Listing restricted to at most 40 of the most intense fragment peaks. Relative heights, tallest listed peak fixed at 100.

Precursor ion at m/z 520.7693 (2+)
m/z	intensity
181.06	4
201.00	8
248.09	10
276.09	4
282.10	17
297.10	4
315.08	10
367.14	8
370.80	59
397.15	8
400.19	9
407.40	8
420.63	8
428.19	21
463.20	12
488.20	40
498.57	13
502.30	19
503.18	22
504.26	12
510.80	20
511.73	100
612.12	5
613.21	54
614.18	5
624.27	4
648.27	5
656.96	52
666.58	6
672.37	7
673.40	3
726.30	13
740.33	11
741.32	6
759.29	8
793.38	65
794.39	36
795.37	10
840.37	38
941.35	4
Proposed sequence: VTNLSEDTR(+6) [confident, 99%]
PTMs: a heavy SILAC label on R9
Precursor mass error: -0.1 ppm
Explained intensity: 41%
Source protein: Eukaryotic translation initiation factor 3 subunit G (EIF3G, O75821)
Position in protein: 243-251
Organism: Homo sapiens
Order not fixed by the main ion series: S5-E6
Peaks accounted for: y1 181.06 | y2 282.10 | y3 397.15 | y5 613.21 | y6 726.30 | y7 840.37 | y7^2 420.63 | y8 941.35 | b2 201.00 | b3 315.08 | b4 428.19 | b7 759.29 | b3-H2O 297.10 | a4 400.19 | precursor-H2O^2 511.73 | y5+i 614.18

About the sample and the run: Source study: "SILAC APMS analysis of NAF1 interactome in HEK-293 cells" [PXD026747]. Organism(s): Homo sapiens. Sample details: strain: Flp-In T-REx 293; material: cells; time: 3 h induction. The peptides come from proteins digested with trypsin. The spectra were recorded on LTQ Orbitrap Elite. The fragment scans are low resolution (about ±0.5 m/z).